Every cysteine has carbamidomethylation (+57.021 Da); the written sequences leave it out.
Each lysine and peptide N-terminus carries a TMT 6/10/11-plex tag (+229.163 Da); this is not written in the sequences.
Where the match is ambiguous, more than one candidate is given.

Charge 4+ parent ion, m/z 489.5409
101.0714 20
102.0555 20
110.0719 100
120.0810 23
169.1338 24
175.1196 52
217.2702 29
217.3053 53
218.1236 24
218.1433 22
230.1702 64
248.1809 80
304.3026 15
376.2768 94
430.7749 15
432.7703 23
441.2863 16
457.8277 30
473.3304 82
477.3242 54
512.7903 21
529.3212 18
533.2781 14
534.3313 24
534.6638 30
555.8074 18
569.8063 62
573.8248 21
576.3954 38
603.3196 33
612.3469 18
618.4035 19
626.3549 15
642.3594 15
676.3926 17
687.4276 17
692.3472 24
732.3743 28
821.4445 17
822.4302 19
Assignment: KNYCNIQVTK
Confidence: confident, 99%
PTMs: only the fixed ones
Elemental formula: C78[13C]12H150N19[15N]3O23S
Share of listed intensity explained: 31%
Bond coverage: 7 of 9
Protein match: Coatomer subunit delta (Arcn1, Q66H80)
Location: 476-485
Taxon: Rattus norvegicus
Measured neutral mass: 1954.134 Da
Residues the ladder does not order: K1-Y3
Matched peaks:
101.0714  immonium Q
230.1702  intact tag
376.2768  y1
432.7703  b3²⁺
477.3242  y2
512.7903  b4²⁺
569.8063  b5²⁺
576.3954  y3
626.3549  b6²⁺
687.4276  y4-NH3

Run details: Sample origin: Rattus norvegicus. Conditions of this sample: material: adenohypophysis; multiplexed conditions: negative control and GnRH (gonadorelin) treated. The proteins had been digested by trypsin. The instrument was Q Exactive HF, and the fragmentation method was HCD.